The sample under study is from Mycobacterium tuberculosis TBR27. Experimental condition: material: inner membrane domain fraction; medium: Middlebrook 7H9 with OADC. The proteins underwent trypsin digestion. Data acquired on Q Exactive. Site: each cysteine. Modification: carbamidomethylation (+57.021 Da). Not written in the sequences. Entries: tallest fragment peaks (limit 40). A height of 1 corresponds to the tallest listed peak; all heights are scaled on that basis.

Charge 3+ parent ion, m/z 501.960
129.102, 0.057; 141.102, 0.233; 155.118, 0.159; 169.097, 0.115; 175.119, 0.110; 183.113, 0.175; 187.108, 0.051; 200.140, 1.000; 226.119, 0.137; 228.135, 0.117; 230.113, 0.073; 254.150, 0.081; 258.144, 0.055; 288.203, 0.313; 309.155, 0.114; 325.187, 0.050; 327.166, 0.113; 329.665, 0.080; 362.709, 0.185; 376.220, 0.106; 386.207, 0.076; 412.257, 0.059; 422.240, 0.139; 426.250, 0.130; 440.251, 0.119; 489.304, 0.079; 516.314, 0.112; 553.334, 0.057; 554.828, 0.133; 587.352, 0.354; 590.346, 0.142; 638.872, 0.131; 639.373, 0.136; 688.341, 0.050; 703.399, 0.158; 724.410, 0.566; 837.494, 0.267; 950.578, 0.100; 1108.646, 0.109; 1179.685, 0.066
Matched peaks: y1 175.119; y2 288.203; y4 516.314; y5 587.352; y6 724.410; y6^2+ 362.709; y7 837.494; y8 950.578; y10 1108.646; y10^2+ 554.828; y11 1179.685; y11^2+ 590.346; y12^2+ 638.872; y12^3+ 426.250; b2 228.135; b3 325.187; a2 200.140; PA-CO internal 141.102; PA internal 169.097; PAG internal 226.119; AGT internal 230.113; PAGT internal 327.166; PAGTL internal 440.251; PAGTLI internal 553.334; y12^2+ 13C 639.373
Candidate sequences:
* NIPAGTLIHAVELR (near certain, 99%)
Modifications: none | Elemental formula: C67H114N20O19 | Matched intensity: 77% | Backbone bonds with an ion: 10 of 13 | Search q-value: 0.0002 | Organism: Mycobacterium tuberculosis | Order not fixed by the main ion series: N1-I2, G5-T6, V11-E12